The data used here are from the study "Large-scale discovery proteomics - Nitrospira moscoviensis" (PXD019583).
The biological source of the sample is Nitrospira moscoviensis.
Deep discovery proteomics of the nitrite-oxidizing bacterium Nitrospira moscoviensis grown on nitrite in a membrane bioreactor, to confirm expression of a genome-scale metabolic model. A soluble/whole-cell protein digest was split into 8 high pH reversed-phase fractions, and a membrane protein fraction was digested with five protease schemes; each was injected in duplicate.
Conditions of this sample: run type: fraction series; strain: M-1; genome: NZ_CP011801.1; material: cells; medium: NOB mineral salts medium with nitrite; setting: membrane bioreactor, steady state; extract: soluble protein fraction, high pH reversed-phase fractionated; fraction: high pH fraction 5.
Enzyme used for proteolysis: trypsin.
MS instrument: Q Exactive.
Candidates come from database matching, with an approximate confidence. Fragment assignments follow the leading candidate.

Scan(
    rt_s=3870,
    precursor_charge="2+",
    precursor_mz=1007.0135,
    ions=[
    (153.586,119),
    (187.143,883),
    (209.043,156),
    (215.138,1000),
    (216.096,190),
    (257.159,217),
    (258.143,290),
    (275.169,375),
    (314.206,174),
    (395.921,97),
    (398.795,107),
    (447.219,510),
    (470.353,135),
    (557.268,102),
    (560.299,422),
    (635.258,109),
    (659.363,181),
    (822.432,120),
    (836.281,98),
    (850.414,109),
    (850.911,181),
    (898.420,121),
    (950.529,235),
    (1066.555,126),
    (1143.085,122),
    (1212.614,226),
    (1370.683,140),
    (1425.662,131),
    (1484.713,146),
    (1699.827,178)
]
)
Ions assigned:
215.138 → b(2)
187.143 → a(2)
447.219 → y(4)
560.299 → y(5)
275.169 → y(2)
258.143 → y(2)-NH3
950.529 → y(8)
1212.614 → y(10)
257.159 → y(2)-H2O
216.096 → internal-SQ
659.363 → y(6)
850.911 → y(15)++ M+1
1699.827 → y(15)
314.206 → b(3)
1484.713 → y(13)
1370.683 → y(12)
822.432 → y(7)
850.414 → y(15)++
ID: TIVSQNSAFDKYVLGDQK, 99%
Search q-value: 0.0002 | Protein: Methylamine utilization protein MauG (ccA1, A0A0K2G8U7) | Species: Nitrospira moscoviensis | Neutral mass: 2012.012 Da | Order not shown by the fragments: T1-I2, S4-Q5, S7-A8, F9-D10, G15-D16, Q17-K18